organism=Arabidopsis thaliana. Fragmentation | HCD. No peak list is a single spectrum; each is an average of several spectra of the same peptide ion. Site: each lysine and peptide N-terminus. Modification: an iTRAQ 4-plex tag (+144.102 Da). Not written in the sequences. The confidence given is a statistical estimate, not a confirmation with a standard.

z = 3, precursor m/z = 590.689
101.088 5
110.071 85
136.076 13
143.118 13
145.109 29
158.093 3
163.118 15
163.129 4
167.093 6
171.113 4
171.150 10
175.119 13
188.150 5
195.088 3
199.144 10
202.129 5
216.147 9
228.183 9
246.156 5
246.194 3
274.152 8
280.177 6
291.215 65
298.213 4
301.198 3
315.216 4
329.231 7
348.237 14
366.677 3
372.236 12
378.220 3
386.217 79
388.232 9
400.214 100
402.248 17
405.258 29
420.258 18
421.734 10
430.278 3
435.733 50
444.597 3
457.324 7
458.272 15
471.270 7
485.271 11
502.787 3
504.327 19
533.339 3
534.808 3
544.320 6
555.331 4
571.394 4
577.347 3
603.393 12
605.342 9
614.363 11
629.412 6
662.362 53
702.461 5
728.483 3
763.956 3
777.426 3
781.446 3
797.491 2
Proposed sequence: ALEFGHAVVVVVNK
Posterior probability: 99%
PTMs: only the fixed ones | Formula: C77[13C]6H136N20[15N]2O20 | Theoretical neutral mass: 1769.0443 Da | Intensity explained: 64% | Order taken from the database: none
Fragment annotation: 110.071 -> imm. H; 143.118 -> int(AV-CO); 145.109 -> tag ion; 167.093 -> int(GH-CO); 171.113 -> int(AV); 171.150 -> int(VV-CO); 188.150 -> a1+; 195.088 -> int(GH); 199.144 -> int(VV); 216.147 -> b1+; 291.215 -> y1+; 298.213 -> int(VVV); 329.231 -> b2+; 388.232 -> y2-NH3+; 400.214 -> b6++; 405.258 -> y2+; 430.278 -> a3+; 435.733 -> b7++; 458.272 -> b3+; 485.271 -> b8++; 504.327 -> y3+; 577.347 -> a4+; 603.393 -> y4+; 605.342 -> b4+; 662.362 -> b5+; 702.461 -> y5+